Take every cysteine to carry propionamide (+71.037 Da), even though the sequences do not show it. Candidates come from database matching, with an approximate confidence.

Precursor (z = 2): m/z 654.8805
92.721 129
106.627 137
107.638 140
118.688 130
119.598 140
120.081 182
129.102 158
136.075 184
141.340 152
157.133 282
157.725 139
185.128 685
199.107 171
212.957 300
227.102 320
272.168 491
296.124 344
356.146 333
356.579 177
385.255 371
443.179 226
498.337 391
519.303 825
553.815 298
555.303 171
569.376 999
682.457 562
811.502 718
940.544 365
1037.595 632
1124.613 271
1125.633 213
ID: LASPEEIALLPR
Est. probability: 0.99
Modified residues: none; Formula: C59H101N15O18; Theoretical neutral mass: 1307.7449 Da; Precursor error: +1.2 ppm; Cleavages seen: 9 of 11; Taxon: Bos taurus; Order not fixed by the main ion series: L1-A2, P11-R12
Fragment assignments: 157.133 -> a2+, 185.128 -> b2+, 199.107 -> int PE-CO, 227.102 -> int PE, 272.168 -> y2+, 356.146 -> int PEE, 385.255 -> y3+, 443.179 -> int SPEE, 498.337 -> y4+, 519.303 -> y9++, 553.815 -> y10-H2O++, 569.376 -> y5+, 682.457 -> y6+, 811.502 -> y7+, 940.544 -> y8+, 1037.595 -> b10+

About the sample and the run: The sample originates from Bos taurus. Kidney cortex and medulla powder was lysed, separated by SDS-PAGE, and each lane cut into 10 slices for in-gel trypsin digestion. Peptides were run on EASY-nLC 1200 C18 nanoLC with a Q Exactive HF Orbitrap; slice data merged per animal. Recorded for this sample: strain: German Holstein; material: kidney cortex and medulla; medium: total mixed ration, 15% crude protein. The digest was prepared with trypsin. Run on Q Exactive HF.